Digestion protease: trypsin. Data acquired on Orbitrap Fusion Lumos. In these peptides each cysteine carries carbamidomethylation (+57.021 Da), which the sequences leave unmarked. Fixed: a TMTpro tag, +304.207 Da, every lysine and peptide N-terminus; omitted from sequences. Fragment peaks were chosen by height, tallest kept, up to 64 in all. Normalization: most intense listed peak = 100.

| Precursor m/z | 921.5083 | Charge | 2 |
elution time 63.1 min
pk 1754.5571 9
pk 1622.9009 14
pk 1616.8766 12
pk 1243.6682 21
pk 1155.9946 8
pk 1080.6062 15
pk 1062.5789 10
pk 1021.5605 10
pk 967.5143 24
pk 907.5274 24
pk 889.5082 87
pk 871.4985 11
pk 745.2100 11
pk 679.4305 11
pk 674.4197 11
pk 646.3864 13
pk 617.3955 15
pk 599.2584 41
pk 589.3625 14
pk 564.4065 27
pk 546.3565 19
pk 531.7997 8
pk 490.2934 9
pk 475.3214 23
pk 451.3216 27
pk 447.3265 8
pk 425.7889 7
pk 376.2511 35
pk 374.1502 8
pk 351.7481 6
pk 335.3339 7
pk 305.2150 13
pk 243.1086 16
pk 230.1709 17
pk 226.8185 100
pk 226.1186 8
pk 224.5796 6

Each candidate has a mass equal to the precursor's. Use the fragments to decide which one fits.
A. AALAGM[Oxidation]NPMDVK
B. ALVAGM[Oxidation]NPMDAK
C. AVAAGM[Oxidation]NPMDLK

C; AVAAGM[Oxidation]NPMDLK.

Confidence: 99%
Peak annotations: 305.2150 intact tag, 376.2511 b1, 447.3265 a2, 451.3216 y1, 475.3214 b2, 546.3565 b3, 564.4065 y2, 617.3955 b4, 674.4197 b5, 679.4305 y3, 871.4985 b7-64, 889.5082 y5-18, 907.5274 y5, 1021.5605 y6